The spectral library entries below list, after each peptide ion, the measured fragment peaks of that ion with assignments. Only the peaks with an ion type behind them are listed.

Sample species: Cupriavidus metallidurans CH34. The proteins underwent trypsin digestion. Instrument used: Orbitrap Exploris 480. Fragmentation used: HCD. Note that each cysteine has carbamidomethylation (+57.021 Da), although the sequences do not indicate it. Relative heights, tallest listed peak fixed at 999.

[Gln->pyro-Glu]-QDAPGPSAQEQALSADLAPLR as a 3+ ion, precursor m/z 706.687
158.093,164 "y1-NH3"
175.119,999 "y1"
226.118,116 "int(APG)"
252.134,112 "int(PGP)"
274.104,100 "int(SAD)"
298.103,117 "b3"
368.231,183 "y3-NH3"
385.256,362 "y3"
395.156,127 "b4"
456.293,393 "y4"
538.263,182 "int(PGPSAQ)"
569.378,474 "y5"
684.407,486 "y6"
755.443,274 "y7"
842.472,944 "y8"
1026.593,228 "y10"
ID confidence: 0.99

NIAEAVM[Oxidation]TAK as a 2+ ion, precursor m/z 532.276
129.102,94 "y1-H2O"
130.086,32 "y1-NH3"
145.097,25 "int(TA-CO)"
147.113,72 "y1"
155.082,17 "int(TA-H2O)"
173.092,48 "int(TA)"
200.139,999 "a2"
201.087,41 "int(AE)"
211.107,22 "b2-NH3"
218.150,22 "y2"
228.134,213 "b2"
247.109,36 "int(VM[Oxidation])"
249.091,18 "int(M[Oxidation]T)"
272.124,58 "int(AEA)"
282.145,22 "b3-NH3"
299.172,42 "b3"
318.147,21 "int(AVM[Oxidation])"
319.197,78 "y3"
371.192,38 "int(AEAV)"
402.235,59 "y4-CH4SO"
466.233,79 "y4"
501.306,40 "y5-CH4SO"
565.303,47 "y5"
572.340,57 "y6-CH4SO"
636.337,77 "y6"
701.383,65 "y7-CH4SO"
747.368,16 "y7-H2O"
765.380,80 "y7"
772.420,270 "y8-CH4SO"
818.403,21 "y8-H2O"
836.416,245 "y8"
846.405,18 "b8"
ID confidence: 0.99

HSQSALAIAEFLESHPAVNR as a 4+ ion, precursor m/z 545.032
175.118,347 "y1"
225.096,153 "b2"
347.189,119 "y6(2+)"
390.713,138 "y7(2+)"
440.189,183 "b4"
455.230,151 "y8(2+)"
493.207,121 "b5-H2O"
511.228,341 "b5"
511.775,193 "y9(2+)"
556.318,999 "y5"
585.301,203 "y10(2+)"
624.311,425 "b6"
685.355,211 "y12(2+)"
695.340,533 "b7"
780.411,383 "y7"
909.449,279 "y8"
ID confidence: 0.99

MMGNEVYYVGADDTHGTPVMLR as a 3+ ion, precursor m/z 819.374
172.071,213 "int(GN)"
175.119,317 "y1"
216.098,94 "int(NE-CO)"
229.117,89 "int(EV)"
235.093,635 "a2"
235.144,229 "int(VY-CO)"
244.092,190 "int(NE)"
263.090,302 "b2"
263.138,326 "int(VY)"
299.138,466 "int(YY-CO)"
301.115,410 "int(GNE)"
303.111,176 "int(MGN)"
320.111,166 "b3"
327.134,242 "int(YY)"
343.161,261 "int(NEV)"
419.241,84 "y3"
432.154,141 "int(MGNE)"
434.155,129 "b4"
455.751,228 "y8(2+)"
506.276,91 "y9(2+)"
546.171,100 "b5-NH3"
563.195,202 "b5"
615.362,606 "y5"
621.295,116 "y11(2+)"
656.812,100 "y12(2+)"
676.330,89 "y13-H2O(2+)"
685.336,485 "y13(2+)"
716.411,124 "y6"
734.863,557 "y14(2+)"
773.434,828 "y7"
816.395,385 "y15(2+)"
888.919,119 "y16-H2O(2+)"
897.926,252 "y16(2+)"
898.420,346 "y16(2+) 13C"
910.488,474 "y8"
947.460,90 "y17(2+)"
1011.541,270 "y9"
1126.576,146 "y10"
1241.592,289 "y11"
1312.637,128 "y12"
1351.626,88 "y13-H2O"
1369.656,999 "y13"
1468.720,503 "y14"
1631.776,207 "y15"
1794.836,107 "y16"
ID confidence: 0.99